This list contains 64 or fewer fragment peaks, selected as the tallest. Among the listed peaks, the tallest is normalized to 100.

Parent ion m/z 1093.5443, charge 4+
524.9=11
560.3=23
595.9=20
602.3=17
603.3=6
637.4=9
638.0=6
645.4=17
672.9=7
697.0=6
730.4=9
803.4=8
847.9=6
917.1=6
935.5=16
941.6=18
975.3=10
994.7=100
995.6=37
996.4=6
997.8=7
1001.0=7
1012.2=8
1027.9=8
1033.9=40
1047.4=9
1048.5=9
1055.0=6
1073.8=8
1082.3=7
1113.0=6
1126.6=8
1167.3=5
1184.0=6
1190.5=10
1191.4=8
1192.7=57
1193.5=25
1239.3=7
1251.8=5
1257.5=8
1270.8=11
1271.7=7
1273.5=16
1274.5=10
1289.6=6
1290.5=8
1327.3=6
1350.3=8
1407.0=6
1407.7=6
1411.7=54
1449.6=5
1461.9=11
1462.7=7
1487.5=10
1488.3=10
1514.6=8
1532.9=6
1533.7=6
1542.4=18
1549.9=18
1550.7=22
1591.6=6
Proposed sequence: (+229.16)-VYQEEGLAAVC(+57.02)TPALRPPS(+79.97)PGPVLSQAPEDEGGSPEK(+229.16)
Reliability: 0.85
Runners-up: (+229.16)-VYQEEGLAAVC(+57.02)TPALRPPSPGPVLS(+79.97)QAPEDEGGSPEK(+229.16) (0.10)
The doubt is over which residue is modified.
Modified residues: a TMT 6/10/11-plex tag on the N-terminus, carbamidomethylation on C11, phosphorylation on S19 and a TMT 6/10/11-plex tag on K37
Formula: C182[13C]8H303N46[15N]2O65PS
Matched intensity: 59%
Backbone bonds with an ion: 16 of 36
Protein match: Sterol regulatory element-binding protein cleavage-activating protein (SCAP, Q12770)
Residues: 919-955
Measured neutral mass: 4370.148 Da
Residues whose order the peaks leave open: V1-G6, L7-A8, P13-A14, P17-S19, P20-V23, L24-Q26, P28-E29, D30-E31, G32-S34, P35-K37
Interpreted peaks, taking the likeliest candidate:
  994.7 b16(2+)
  1192.7 y21(2+)
  1411.7 y25(2+)
  560.3 b8(2+)
  1550.7 b12
  595.9 b9(2+)
  1549.9 b27(2+)
  1542.4 y28-98(2+)
  602.3 y3
  645.4 b10(2+)
  935.5 b6
  1273.5 y10
  1461.9 y26(2+)
  1270.8 y22(2+)
  1274.5 y10 isotope
  1190.5 b9
  637.4 y10(2+)
  1047.4 y8
  803.4 y6
  1191.4 b9 isotope
  1350.3 b23(2+)
  1012.2 y18(2+)
  672.9 y11(2+)
  1533.7 b12-17
  1327.3 y23(2+)
  1289.6 b10
  1449.6 b11
  1251.8 b22-98(2+)

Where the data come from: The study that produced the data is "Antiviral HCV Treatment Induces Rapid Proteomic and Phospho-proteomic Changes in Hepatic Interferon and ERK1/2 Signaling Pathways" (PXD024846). The analysed material came from Homo sapiens. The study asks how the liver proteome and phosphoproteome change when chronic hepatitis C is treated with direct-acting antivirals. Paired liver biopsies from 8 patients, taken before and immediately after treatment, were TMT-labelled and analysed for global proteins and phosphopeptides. Experimental condition: material: liver biopsy; clinical group: chronic hepatitis C virus infection; treatment: before and after direct-acting antiviral therapy mixed in TMT plex. Spectra from Orbitrap Fusion. The fragment scans are low resolution (about ±0.5 m/z).